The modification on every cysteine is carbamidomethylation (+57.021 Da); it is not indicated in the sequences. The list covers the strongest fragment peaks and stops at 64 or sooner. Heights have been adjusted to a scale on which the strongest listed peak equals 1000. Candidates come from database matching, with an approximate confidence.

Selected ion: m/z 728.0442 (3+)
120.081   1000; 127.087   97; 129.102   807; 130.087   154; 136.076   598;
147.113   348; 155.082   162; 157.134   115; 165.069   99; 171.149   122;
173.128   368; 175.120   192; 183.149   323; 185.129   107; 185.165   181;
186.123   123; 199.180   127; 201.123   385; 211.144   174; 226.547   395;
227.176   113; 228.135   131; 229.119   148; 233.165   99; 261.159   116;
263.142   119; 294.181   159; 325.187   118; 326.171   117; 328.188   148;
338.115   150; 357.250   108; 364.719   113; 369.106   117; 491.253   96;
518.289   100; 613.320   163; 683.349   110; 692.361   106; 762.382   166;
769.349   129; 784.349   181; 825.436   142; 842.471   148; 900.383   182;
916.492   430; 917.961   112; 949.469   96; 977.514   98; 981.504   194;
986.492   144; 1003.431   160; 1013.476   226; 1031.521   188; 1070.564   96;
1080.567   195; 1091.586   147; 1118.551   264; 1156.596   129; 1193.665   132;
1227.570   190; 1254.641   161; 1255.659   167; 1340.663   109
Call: SGGTDTHLMLVDLNPLNVTGK (prob. 90%)
Modifications: none; Chemical formula: C93H156N26O32S; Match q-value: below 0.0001; Protein's organism: Fervidobacterium pennivorans; Measured neutral mass: 2181.111 Da; Stretches of unproven order: S1-L8, P15-L16, N17-G20
Matched peaks:
129.10: y1-H2O
130.09: y1-NH3
147.11: y1
186.12: y2-H2O
364.72: y7++
518.29: y5
769.35: b8
825.44: y8-NH3
842.47: y8
900.38: b9
981.50: b19-NH3++
1013.48: b10
1070.56: y10
1227.57: b12
1340.66: b13

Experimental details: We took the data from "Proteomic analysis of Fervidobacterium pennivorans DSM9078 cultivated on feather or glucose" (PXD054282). The specimen is from Fervidobacterium pennivorans DSM 9078. Proteins were extracted by bead-beating, briefly run into SDS-PAGE as a single band, alkylated and digested with trypsin. Peptides were analysed on an Orbitrap Exploris 480 in data-dependent mode and quantified by spectral counting. Sample conditions: strain: DSM 9078; genome: CP003260. Enzymatic digestion was performed using trypsin. Source instrument: Orbitrap Exploris 480.